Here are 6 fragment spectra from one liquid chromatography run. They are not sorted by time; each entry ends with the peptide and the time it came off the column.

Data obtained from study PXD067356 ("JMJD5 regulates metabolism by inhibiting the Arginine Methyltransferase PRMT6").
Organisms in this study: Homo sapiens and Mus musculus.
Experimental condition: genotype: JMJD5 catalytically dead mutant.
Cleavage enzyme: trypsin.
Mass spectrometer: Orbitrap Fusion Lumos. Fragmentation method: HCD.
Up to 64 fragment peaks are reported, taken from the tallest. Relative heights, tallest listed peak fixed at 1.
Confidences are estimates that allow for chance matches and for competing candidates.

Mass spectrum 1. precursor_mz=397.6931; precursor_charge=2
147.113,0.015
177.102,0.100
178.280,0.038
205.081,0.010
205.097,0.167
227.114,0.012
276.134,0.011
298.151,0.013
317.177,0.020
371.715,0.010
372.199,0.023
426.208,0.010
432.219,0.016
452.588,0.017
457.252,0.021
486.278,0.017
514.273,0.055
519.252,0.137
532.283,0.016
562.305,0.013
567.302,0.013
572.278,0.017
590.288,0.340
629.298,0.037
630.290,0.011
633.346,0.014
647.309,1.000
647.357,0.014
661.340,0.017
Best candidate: FGASRAAD - 0.99
Explained peaks:
205.081  y2
432.219  y4
519.252  y5
590.288  y6
647.309  y7
205.097  b2
276.134  b3
661.340  b7
572.278  y6-H2O
629.298  y7-H2O
177.102  a2
633.346  a7
372.199  GASR internal
Recorded at 11.1 min

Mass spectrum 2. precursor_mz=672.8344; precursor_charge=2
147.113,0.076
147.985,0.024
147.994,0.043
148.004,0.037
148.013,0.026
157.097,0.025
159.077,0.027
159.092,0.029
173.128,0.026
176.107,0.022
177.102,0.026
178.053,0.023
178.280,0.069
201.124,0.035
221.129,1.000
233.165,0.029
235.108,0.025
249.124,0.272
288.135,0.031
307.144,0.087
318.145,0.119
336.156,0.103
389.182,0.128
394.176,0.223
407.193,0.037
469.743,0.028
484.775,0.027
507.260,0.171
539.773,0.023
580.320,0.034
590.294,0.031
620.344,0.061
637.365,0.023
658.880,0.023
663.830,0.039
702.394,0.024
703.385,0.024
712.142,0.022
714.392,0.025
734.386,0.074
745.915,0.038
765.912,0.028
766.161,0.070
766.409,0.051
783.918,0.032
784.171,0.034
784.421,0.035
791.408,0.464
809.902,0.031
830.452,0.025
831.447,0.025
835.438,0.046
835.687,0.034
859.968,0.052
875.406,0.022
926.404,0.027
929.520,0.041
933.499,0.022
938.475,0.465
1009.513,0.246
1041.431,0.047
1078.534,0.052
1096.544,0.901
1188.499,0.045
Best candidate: TFSAFGNILSC(cam)K - 0.99
Explained peaks:
147.113  y1
307.144  y2
394.176  y3
507.260  y4
620.344  y5
734.386  y6
791.408  y7
938.475  y8
469.743  y8 2+
1009.513  y9
1096.544  y10
249.124  b2
336.156  b3
407.193  b4
1078.534  y10-H2O
539.773  y10-H2O 2+
318.145  b3-H2O
389.182  b4-H2O
221.129  a2
663.830  precursor-H2O 2+
159.077  SA internal
173.128  LS-CO internal
201.124  LS internal
235.108  FS internal
Recorded at 42.5 min

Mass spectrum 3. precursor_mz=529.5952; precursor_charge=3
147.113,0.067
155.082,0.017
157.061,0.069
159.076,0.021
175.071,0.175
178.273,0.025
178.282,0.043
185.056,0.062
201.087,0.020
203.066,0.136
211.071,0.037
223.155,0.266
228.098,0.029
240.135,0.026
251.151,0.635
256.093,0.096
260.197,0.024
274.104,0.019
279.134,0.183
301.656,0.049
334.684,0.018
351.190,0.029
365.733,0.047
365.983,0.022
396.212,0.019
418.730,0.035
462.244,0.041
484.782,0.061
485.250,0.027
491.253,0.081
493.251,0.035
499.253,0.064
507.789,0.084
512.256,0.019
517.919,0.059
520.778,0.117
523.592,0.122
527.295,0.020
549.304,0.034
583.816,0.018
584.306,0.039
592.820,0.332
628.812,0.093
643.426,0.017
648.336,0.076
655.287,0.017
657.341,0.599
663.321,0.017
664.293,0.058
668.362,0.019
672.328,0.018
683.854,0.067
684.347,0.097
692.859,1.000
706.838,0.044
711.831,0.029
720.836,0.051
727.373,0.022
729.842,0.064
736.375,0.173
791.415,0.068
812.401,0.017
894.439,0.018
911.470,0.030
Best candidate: N(deam)SAESEGMRRAHIK - 0.99
Explained peaks:
147.113  y1
260.197  y2
484.782  y8 2+
549.304  y9 2+
592.820  y10 2+
657.341  y11 2+
692.859  y12 2+
462.244  y12 3+
736.375  y13 2+
491.253  y13 3+
203.066  b2
274.104  b3
664.293  b12 2+
720.836  b13 2+
583.816  y10-H2O 2+
584.306  y10-NH3 2+
648.336  y11-H2O 2+
683.854  y12-H2O 2+
684.347  y12-NH3 2+
727.373  y13-H2O 2+
185.056  b2-H2O
256.093  b3-H2O
655.287  b12-H2O 2+
711.831  b13-H2O 2+
175.071  a2
523.592  precursor-H2O 3+
159.076  SA internal
201.087  AE internal
223.155  HI-CO internal
251.151  HI internal
Recorded at 19.7 min

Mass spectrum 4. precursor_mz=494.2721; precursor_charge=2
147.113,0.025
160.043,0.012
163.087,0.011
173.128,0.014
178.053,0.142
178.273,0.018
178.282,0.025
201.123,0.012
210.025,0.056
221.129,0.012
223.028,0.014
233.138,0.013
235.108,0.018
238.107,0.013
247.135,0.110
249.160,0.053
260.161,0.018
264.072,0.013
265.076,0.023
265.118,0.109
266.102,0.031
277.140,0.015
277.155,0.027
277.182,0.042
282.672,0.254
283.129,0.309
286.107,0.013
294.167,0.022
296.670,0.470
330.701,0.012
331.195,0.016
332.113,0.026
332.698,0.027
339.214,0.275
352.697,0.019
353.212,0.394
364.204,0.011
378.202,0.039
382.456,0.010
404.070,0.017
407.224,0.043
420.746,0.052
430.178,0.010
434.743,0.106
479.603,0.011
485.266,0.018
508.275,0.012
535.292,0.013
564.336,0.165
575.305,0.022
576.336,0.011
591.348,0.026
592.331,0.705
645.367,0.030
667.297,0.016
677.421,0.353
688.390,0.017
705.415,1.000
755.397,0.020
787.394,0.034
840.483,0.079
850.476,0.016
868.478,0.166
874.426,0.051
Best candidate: HRAQVIYT - 0.99
Explained peaks:
283.129  y2
850.476  y7
294.167  b2
247.135  b4 2+
592.331  b5
296.670  b5 2+
705.415  b6
353.212  b6 2+
868.478  b7
434.743  b7 2+
265.118  y2-H2O
378.202  y3-H2O
277.140  b2-NH3
575.305  b5-NH3
688.390  b6-NH3
564.336  a5
677.421  a6
840.483  a7
485.266  precursor-H2O 2+
249.160  IY-CO internal
277.155  IY internal
Recorded at 19.2 min

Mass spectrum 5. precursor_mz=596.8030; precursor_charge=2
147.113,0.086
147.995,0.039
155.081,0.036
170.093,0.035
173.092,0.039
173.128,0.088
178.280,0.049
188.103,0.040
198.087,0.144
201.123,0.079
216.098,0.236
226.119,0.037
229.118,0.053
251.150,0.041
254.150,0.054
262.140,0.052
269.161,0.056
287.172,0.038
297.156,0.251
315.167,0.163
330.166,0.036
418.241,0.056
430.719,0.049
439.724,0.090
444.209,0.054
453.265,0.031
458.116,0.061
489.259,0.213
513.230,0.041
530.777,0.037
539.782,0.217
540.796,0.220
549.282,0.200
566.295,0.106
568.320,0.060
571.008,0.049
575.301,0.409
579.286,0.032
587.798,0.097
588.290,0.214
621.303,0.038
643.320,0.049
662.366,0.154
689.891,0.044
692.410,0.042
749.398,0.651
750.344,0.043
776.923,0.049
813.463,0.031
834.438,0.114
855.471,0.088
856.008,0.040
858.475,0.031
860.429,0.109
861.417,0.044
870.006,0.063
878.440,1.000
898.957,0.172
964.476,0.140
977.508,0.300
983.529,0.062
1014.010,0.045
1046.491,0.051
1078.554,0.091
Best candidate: (carb)-ATVESIMRDK - 0.90
Explained peaks:
147.113  y1
262.140  y2
418.241  y3
549.282  y4
662.366  y5
749.398  y6
878.440  y7
439.724  y7 2+
977.508  y8
489.259  y8 2+
1078.554  y9
539.782  y9 2+
216.098  b2
315.167  b3
444.209  b4
1046.491  b9
860.429  y7-H2O
861.417  y7-NH3
430.719  y7-H2O 2+
530.777  y9-H2O 2+
198.087  b2-H2O
297.156  b3-H2O
513.230  b5-H2O
188.103  a2
287.172  a3
587.798  precursor-H2O 2+
588.290  precursor-NH3 2+
173.128  TV-CO internal
201.123  TV internal
229.118  VE internal
330.166  TVE internal
Recorded at 33.2 min

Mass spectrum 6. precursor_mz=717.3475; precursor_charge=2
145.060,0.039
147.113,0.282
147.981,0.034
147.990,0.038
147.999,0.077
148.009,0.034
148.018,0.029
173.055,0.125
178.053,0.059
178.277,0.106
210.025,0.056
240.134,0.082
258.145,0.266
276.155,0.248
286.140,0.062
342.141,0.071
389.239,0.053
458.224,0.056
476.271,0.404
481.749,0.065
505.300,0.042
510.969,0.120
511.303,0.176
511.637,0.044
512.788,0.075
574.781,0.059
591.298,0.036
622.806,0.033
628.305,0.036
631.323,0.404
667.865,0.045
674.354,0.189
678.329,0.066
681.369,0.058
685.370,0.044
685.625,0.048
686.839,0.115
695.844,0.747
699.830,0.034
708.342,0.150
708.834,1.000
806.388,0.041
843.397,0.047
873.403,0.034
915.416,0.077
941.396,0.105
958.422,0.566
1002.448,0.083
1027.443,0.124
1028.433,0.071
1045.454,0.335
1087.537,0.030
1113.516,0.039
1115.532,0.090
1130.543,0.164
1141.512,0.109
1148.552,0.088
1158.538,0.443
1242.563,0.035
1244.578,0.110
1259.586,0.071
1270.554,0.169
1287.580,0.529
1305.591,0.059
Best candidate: (carb)-ELGERQSDSLEK - 0.90
Explained peaks:
147.113  y1
276.155  y2
389.239  y3
476.271  y4
591.298  y5
678.329  y6
806.388  y7
481.749  y8 2+
1148.552  y10
574.781  y10 2+
631.323  y11 2+
173.055  b1
286.140  b2
628.305  b5
843.397  b7
958.422  b8
1045.454  b9
1158.538  b10
1287.580  b11
1130.543  y10-H2O
622.806  y11-NH3 2+
941.396  b8-NH3
1027.443  b9-H2O
1028.433  b9-NH3
1141.512  b10-NH3
1270.554  b11-NH3
145.060  a1
258.145  a2
1259.586  a11
708.342  precursor-H2O 2+
708.834  precursor-NH3 2+
Recorded at 24.3 min